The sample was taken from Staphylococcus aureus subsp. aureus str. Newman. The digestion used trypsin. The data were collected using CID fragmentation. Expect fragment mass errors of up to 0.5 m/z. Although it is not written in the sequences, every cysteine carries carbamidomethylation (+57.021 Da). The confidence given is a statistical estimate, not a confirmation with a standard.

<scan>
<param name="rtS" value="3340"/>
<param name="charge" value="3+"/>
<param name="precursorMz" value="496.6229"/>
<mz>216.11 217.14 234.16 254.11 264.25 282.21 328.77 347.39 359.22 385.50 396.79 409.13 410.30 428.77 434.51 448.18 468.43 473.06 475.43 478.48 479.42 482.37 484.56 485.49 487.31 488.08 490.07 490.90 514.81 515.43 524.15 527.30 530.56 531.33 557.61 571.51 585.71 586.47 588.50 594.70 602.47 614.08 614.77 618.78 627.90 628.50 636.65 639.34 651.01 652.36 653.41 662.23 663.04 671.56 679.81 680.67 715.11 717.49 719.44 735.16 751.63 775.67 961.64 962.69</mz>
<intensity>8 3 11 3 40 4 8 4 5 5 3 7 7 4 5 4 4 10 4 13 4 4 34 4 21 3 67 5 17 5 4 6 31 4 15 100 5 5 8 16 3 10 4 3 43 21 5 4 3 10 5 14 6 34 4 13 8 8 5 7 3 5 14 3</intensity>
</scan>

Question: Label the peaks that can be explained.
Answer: y2-H2O+ 216.11, y2+ 234.16, b4++ 264.25, b9++ 514.81, b4+ 527.30, b10++ 571.51, y11++ 588.50, b11++ 627.90, b5-NH3+ 639.34, b12++ 671.56, y7+ 719.44, y9+ 961.64, y9+ isotope 962.69

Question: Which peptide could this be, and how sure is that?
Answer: RRVDELTSALISK
Estimated probability: 0.99

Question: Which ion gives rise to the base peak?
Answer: m/z 571.51 is identified as b10++, representing the first 10 residues (RRVDELTSAL), charge 2+.

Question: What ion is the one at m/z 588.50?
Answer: The peak at m/z 588.50 is the ion y11++, which here means the last 11 residues (VDELTSALISK), charge 2+.

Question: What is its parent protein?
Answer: DEAD-box ATP-dependent RNA helicase CshA (cshA, Q99SH6), residues 251 to 263.

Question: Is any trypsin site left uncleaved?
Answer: missed=2; after R1 and R2.